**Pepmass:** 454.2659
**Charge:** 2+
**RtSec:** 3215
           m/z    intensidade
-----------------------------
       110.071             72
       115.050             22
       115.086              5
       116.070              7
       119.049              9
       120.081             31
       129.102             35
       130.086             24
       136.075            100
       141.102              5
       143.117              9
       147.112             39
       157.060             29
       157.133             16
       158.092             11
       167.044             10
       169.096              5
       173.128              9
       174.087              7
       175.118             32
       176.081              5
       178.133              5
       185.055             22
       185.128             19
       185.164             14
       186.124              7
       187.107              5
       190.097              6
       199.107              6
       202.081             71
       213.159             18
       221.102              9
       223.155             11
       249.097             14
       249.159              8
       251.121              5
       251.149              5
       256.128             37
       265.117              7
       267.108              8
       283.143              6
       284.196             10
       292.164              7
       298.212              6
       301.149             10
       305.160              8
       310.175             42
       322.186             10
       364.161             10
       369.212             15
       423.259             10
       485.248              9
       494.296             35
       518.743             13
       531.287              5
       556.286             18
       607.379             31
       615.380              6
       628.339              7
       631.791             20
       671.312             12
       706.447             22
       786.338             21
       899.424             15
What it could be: {"SNVLALYK": 0.99}
Mods: none
Chemical formula: C42H70N10O12
Theoretical neutral mass: 906.5175 Da
Intensity explained: 43%
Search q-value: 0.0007
From protein: BMA-COQ-3 (bma-coq-3, A0A0H5SAA1)
Species: Brugia malayi
Neutral mass: 906.517 Da
Peak assignments: 129.102 is y1-H2O | 130.086 is y1-NH3 | 136.075 is Y immonium | 147.112 is y1 | 174.087 is a2 | 185.055 is b2-NH3 | 202.081 is b2 | 284.196 is internal VLA | 292.164 is y2-H2O | 298.212 is internal LAL | 301.149 is b3 | 310.175 is y2 | 423.259 is y3 | 494.296 is y4 | 607.379 is y5 | 706.447 is y6
Apparently also in the isolation window: VPEHIDDAYFR, 3+, precursor 454.55. Ions: 175.118 is y1 | 322.186 is y2 | 485.248 is y3 | 556.286 is y4 | 671.312 is y5 | 786.338 is y6 | 899.424 is y7

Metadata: Sample from Brugia malayi. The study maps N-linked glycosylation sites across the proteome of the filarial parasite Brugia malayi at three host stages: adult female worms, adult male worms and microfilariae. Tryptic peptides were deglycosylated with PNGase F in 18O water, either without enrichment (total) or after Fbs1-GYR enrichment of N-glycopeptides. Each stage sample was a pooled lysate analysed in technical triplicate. The protease here was trypsin. The peptide ions were fragmented by HCD; the mass spectrometer was Q Exactive.